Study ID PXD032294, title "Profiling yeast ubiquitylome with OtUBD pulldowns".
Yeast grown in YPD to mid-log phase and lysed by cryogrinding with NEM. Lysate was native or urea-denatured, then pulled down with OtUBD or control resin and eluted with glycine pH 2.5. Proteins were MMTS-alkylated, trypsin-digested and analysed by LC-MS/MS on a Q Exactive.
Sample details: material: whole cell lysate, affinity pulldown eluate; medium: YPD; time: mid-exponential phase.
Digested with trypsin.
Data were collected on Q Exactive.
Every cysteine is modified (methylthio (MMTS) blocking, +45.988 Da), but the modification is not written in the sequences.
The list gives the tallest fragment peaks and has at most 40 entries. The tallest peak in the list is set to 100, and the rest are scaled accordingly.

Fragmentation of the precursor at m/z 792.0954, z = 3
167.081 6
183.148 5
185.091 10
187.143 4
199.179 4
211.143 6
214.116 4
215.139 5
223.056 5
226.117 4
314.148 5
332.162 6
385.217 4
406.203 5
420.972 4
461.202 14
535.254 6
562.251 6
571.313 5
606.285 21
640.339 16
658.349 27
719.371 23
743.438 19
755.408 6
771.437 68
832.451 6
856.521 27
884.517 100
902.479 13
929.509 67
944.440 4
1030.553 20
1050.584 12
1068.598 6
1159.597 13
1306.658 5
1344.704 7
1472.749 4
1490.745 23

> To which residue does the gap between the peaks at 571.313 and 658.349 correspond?
For a gap of 87.036, the match is serine (S), with residue mass 87.032.

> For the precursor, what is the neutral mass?
The m/z less the proton mass (1.00728), all multiplied by 3, is 2373.264 Da.

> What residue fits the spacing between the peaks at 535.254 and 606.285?
The residue mass of alanine (A) is 71.037, which matches the gap of 71.031.

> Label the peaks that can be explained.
[(535.254, "y4"), (606.285, "y5"), (719.371, "y6"), (832.451, "y7"), (929.509, "y8"), (1030.553, "y9"), (1159.597, "y10"), (1306.658, "y11"), (1490.745, "y13"), (902.479, "y16^2+"), (385.217, "b3"), (571.313, "b5"), (658.349, "b6"), (771.437, "b7"), (884.517, "b8"), (1068.598, "b10"), (1344.704, "b12"), (1472.749, "y13-H2O"), (640.339, "b6-H2O"), (1050.584, "b10-H2O"), (743.438, "a7"), (856.521, "a8"), (167.081, "internal PS-H2O"), (183.148, "internal LP-CO"), (185.091, "internal PS"), (211.143, "internal LP"), (461.202, "internal PSFE"), (562.251, "internal PSFET")]

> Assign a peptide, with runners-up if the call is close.
RLDSVSILPSFETPILAQMEK
Probability: 0.99